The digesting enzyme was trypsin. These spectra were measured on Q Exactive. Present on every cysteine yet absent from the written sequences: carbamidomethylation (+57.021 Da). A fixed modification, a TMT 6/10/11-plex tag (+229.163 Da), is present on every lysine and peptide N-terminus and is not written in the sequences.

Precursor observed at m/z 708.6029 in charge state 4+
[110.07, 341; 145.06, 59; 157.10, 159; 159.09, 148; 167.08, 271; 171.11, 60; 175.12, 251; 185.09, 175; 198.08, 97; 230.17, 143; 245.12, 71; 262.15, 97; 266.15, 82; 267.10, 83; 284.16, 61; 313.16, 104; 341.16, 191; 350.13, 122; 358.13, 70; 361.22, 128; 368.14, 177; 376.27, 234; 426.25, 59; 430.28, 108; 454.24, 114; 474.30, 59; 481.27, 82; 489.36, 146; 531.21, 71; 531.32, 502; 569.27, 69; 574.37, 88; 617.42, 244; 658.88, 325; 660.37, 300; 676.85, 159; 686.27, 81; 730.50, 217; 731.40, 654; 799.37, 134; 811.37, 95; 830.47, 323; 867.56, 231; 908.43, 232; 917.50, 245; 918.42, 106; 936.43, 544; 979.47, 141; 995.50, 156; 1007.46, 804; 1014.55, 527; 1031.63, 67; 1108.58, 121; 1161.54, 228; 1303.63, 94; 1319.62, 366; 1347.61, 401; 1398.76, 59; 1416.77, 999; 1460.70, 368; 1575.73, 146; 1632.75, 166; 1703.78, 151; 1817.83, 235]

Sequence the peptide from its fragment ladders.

The precursor sits at m/z 708.6029 with charge 4+, so the neutral mass is 2830.382 Da.

Starting from water plus a proton (19.018), the y series reads from the C-terminus:
y1 175.12: +156.10 = R
y2 262.15: +87.03 = S
y3 361.22: +99.07 = V
y4 474.30: +113.08 = L/I
y5 531.32: +57.02 = G
y6 660.37: +129.05 = E
y7 731.40: +71.03 = A
y8 830.47: +99.07 = V
y9 917.50: +87.03 = S
y10 1014.55: +97.05 = P
The whole peptide (MH+) lies 1816.84 above the last y ion, matching an unresolved gap

b ions in order from the N-terminus, measured from a proton (1.007):
b2 481.27: +480.26 = a gap that fits H + N, after taking off the terminal +229.16 (order open)
b ion 799.37: +318.10 = an unresolved gap
b ion 936.43: +137.06 = H
b ion 1007.46: +71.03 = A
b ion 1161.54: +154.08 = a gap that fits G + P (order open)
b ion 1347.61: +186.07 = W
b ion 1460.70: +113.09 = L/I
b ion 1575.73: +115.03 = possibly D
b ion 1632.75: +57.02 = G
b ion 1703.78: +71.03 = A
b ion 1817.83: +114.05 = N

Partial sequence: {480.26}{318.10}HA{154.08}WL{115.03}GANPSVAEGLVSR. L = Leu or Ile.

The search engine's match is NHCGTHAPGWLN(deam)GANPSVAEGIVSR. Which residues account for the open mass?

480.26 Da is (tmt)-NH, whose residues add up to 480.265.
318.10 Da is C(cam)GT, whose residues add up to 318.100.
154.08 Da is PG, whose residues add up to 154.074.
115.03 Da is N(deam), whose residues add up to 115.027.
Whole peptide: calculated 2830.377 Da, measured 2830.382.

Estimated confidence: probable, 85%
Alternative assignments: NHCGTHAPGWLNGAN(deam)PSVAEGIVSR - outside chance, 5%
Peak identities for the first candidate:
- 110.07: imm(H)
- 157.10: int. PS-CO
- 159.09: imm(W)
- 167.08: int. PS-H2O
- 171.11: int. VA
- 175.12: y1
- 185.09: int. PS
- 230.17: intact tag
- 245.12: y2-NH3
- 262.15: y2
- 266.15: int. PSV-H2O
- 284.16: int. PSV
- 341.16: int. PGW
- 358.13: int. N(deam)GAN
- 361.22: y3
- 454.24: int. PGWL
- 474.30: y4
- 481.27: b2
- 531.32: y5
- 569.27: int. PGWLN(deam)
- 660.37: y6
- 731.40: y7
- 799.37: b5
- 830.47: y8
- 908.43: a6
- 917.50: y9
- 918.42: b6-H2O
- 936.43: b6
- 979.47: a7
- 1007.46: b7
- 1014.55: y10
- 1161.54: b9
- 1319.62: a10
- 1347.61: b10
- 1460.70: b11
- 1575.73: b12
- 1632.75: b13
- 1703.78: b14
- 1817.83: b15